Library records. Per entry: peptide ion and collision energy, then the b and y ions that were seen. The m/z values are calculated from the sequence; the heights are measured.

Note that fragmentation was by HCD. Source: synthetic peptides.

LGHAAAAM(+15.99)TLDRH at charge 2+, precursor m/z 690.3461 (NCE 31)
• 156.0768	350 y1
• 308.1717	999 b3
• 312.1779	240 y2
• 379.2088	599 b4
• 427.2048	90 y3
• 450.2459	430 b5
• 521.2831	350 b6
• 536.7639	210 y10++
• 540.2889	70 y4
• 592.3202	130 b7
• 605.2933	849 y11++
• 612.8113	270 b12++
• 633.8040	270 y12++
• 641.3365	110 y5
• 788.3719	150 y6
• 859.4091	360 y7
• 930.4462	470 y8
• 1001.4833	709 y9
• 1068.5143	90 b11
• 1072.5204	529 y10

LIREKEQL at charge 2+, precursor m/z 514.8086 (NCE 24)
• 132.1019	20 y1
• 227.1754	60 b2
• 260.1605	160 y2
• 383.2765	60 b3
• 385.2320	40 b6++
• 389.2031	50 y3
• 401.7245	30 y6++
• 449.2613	599 b7++
• 458.2665	999 y7++
• 512.3191	60 b4
• 517.2980	20 y4
• 640.4141	210 b5
• 646.3406	20 y5
• 769.4567	280 b6
• 802.4418	100 y6
• 897.5153	20 b7
• 915.5258	40 y7

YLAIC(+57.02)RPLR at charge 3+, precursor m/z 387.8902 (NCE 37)
• 175.1190	999 y1
• 271.1821	80 y4++
• 277.1547	60 b2
• 288.2030	110 y2
• 351.1974	120 y5++
• 385.2558	450 y3
• 407.7394	150 y6++
• 443.2580	939 y7++
• 499.8000	410 y8++
• 701.3875	20 y5

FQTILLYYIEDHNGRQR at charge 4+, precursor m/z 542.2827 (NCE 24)
• 276.1343	314 b2
• 375.5234	86 y9+++
• 377.1819	57 b3
• 384.2046	143 y6++
• 429.8778	171 y10+++
• 441.7181	114 y7++
• 484.2322	257 y11+++
• 490.2660	57 b4
• 506.2394	514 y8++
• 521.9269	86 y12+++
• 559.6216	114 y13+++
• 562.7814	771 y9++
• 597.3163	57 y14+++
• 603.3501	143 b5
• 630.9989	371 y15+++
• 644.3130	999 y10++
• 716.4341	171 b6
• 725.8447	742 y11++
• 782.3868	314 y12++
• 838.9288	457 y13++
• 879.4974	86 b7

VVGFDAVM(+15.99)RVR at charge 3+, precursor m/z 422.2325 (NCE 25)
• 175.1190	20 y1
• 199.1441	90 b2
• 374.2184	60 y6++
• 431.7318	20 y7++
• 505.2660	30 y8++
• 533.7767	999 y9++
• 583.3110	220 y10++

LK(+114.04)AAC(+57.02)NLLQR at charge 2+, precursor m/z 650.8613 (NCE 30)
• 175.1190	60 y1
• 303.1775	60 y2
• 356.2292	90 b2
• 416.2616	60 y3
• 427.2664	70 b3
• 498.3035	20 b4
• 529.3456	30 y4
• 594.3193	230 y9++
• 643.3886	60 y5
• 658.3341	10 b5
• 772.3770	10 b6
• 803.4193	160 y6
• 874.4564	330 y7
• 885.4611	20 b7
• 945.4935	999 y8
• 998.5452	20 b8
• 1187.6313	20 y9